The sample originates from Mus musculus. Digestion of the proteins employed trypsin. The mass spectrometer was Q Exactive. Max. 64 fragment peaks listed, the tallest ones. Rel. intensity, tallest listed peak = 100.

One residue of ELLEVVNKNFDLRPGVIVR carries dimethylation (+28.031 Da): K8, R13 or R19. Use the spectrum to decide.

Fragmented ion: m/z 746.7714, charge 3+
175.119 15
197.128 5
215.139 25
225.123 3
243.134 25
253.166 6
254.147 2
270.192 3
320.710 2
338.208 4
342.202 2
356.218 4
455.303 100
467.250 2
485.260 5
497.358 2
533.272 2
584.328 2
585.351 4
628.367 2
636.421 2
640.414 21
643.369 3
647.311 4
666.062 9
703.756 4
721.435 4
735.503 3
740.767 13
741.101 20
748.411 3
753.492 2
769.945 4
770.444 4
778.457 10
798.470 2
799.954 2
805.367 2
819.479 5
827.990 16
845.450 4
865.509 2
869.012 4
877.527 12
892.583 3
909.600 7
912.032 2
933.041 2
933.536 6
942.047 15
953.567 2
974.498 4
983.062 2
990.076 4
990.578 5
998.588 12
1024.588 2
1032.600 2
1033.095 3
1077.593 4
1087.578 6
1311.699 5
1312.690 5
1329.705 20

Localized to K8: ELLEVVNK(me2)NFDLRPGVIVR. y8++ at 455.303, y8 at 909.600 and b11 at 1329.705 can be matched with the modification on K8, but not with it on R13. The signal assigned to y8++ at 455.303, y6 at 640.414 and b11 at 1329.705 is compatible with K8 and not with R19.

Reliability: probable, 90%
Fragment assignments:
ion	m/z
y1	175.119
a2	215.139
b2-H2O	225.123
b2	243.134
internal-LR	270.192
y6++	320.710
b3-H2O	338.208
internal-LEV	342.202
b3	356.218
y8++	455.303
b4-H2O	467.250
b4	485.260
internal-K(me2)NFD	533.272
b5	584.328
y16+++	628.367
y6	640.414
y11++	643.369
y17+++	666.062
y18+++	703.756
y12++	721.435
precursor-H2O+++	740.767
precursor-NH3+++	741.101
y13-NH3++	769.945
y13-NH3++ M+1	770.444
y13++	778.457
b13++	799.954
y14-NH3++	819.479
y14++	827.990
y15-NH3++	869.012
y15++	877.527
y8	909.600
y16-H2O++	933.041
y16-NH3++	933.536
y16++	942.047
b8	953.567
b17++	983.062
y17-NH3++	990.076
y17-NH3++ M+1	990.578
y17++	998.588
b18++	1032.600
b18++ M+1	1033.095
b11-H2O	1311.699
b11-NH3	1312.690
b11	1329.705